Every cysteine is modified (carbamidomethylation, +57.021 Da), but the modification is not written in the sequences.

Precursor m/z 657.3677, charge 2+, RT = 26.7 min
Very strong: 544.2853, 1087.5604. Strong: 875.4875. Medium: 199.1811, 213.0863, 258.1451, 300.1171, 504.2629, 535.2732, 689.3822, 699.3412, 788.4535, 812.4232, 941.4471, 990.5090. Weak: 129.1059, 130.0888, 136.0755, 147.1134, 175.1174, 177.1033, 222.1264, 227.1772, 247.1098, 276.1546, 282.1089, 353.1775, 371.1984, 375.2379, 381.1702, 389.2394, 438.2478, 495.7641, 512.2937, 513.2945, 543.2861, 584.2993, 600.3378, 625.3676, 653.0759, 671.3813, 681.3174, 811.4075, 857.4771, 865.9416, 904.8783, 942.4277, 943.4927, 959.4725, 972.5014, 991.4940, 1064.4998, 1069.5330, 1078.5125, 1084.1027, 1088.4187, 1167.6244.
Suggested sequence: LIPDSVGKDIEK [confident]
Modified residues: none
Elemental formula: C58H100N14O20
Calculated mass: 1312.7238 Da
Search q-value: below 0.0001
Neutral mass: 1312.721 Da
Peak annotations: y1-NH3 130.0888, y1 147.1134, a2 199.1811, int PD 213.0863, b2 227.1772, y2-H2O 258.1451, y2 276.1546, int PDS-H2O 282.1089, int PDS 300.1171, y3 389.2394, y8++ 438.2478, y9++ 495.7641, y4 504.2629, y10-H2O++ 535.2732, y10++ 544.2853, b6 625.3676, y6-H2O 671.3813, y6 689.3822, y7 788.4535, y8-H2O 857.4771, y8 875.4875, y9-H2O 972.5014, y9 990.5090, y10-H2O 1069.5330, y10 1087.5604, b11 1167.6244

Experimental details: Species: Cyprinus carpio. Conditions of this sample: material: skin mucus; treatment: Ichthyophthirius multifiliis exposure by cohabitation; time: 1 day post-exposure; group: exposed 1 day. Protease: trypsin. Instrument: TripleTOF 5600.